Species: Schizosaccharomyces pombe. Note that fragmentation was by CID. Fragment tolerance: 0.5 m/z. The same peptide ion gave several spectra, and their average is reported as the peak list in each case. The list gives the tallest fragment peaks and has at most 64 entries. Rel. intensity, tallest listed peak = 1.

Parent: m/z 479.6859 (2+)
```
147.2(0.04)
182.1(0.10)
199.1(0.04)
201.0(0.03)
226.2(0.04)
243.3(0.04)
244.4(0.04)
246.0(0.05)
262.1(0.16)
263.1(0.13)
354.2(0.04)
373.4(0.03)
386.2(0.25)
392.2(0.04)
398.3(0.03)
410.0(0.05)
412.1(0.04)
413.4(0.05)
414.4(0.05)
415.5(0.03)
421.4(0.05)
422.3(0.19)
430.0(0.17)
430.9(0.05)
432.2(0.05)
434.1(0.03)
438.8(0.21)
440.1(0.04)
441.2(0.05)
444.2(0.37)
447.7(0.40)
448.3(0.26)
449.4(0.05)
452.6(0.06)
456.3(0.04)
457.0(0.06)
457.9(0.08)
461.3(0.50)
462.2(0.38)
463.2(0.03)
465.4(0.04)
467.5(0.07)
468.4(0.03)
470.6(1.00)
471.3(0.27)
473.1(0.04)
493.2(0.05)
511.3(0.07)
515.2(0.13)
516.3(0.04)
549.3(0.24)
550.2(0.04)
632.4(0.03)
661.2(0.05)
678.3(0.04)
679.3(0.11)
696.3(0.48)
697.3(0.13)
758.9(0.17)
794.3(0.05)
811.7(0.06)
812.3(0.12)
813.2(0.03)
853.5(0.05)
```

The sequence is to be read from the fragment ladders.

Neutral mass 957.357 Da (precursor m/z 479.6859, 2+).

Reading the y ions from the C-terminus, with water plus a proton (19.018) as the start:
y1 147.2: +128.2 = K/Q
y2 262.1: +114.9 = D
y3 448.3: +186.2 = W
y4 549.3: +101.0 = T
y5 696.3: +147.0 = possibly F, or M(+15.99)
Between the last y ion and the whole peptide (MH+): 262.1 = possibly D + F, or D + M(+15.99), or M + M, or V + Y (order not shown)

b ladder from the N-terminus, baseline proton = 1.007:
b2 263.1: +262.1 = possibly D + F, or D + M(+15.99), or M + M, or V + Y (order not shown)
b4 511.3: +248.2 = possibly F + T, or M(+15.99) + T (order not shown)
b5 697.3: +186.0 = W
b6 812.3: +115.0 = D
Beyond the last b ion, up to the whole peptide (MH+, less water): 128.1 = K/Q

Combined: {262.1}{147.0}TWD(K/Q). These steps give only the mass of each gap.

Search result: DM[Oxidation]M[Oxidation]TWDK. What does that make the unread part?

DM[Oxidation] weighs 262.062, for the gap of 262.1.
M[Oxidation] weighs 147.035, for the gap of 147.0.
Its calculated mass is 957.357 Da, and the precursor gives 957.357.

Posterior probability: 99%
Ions assigned:
y1+	147.2
y2+	262.1
y3+	448.3
y4+	549.3
y5+	696.3
y6++	422.3
b2+	263.1
b4+	511.3
b5+	697.3
b6+	812.3
y5-H2O+	678.3
b3-H2O+	392.2
b4-H2O+	493.2
b6-H2O+	794.3
b5-H2O+ or y5-NH3+	679.3
prec-H2O++	470.6
y3+ M+1	449.4
y4+ M+1	550.2
b6+ M+1	813.2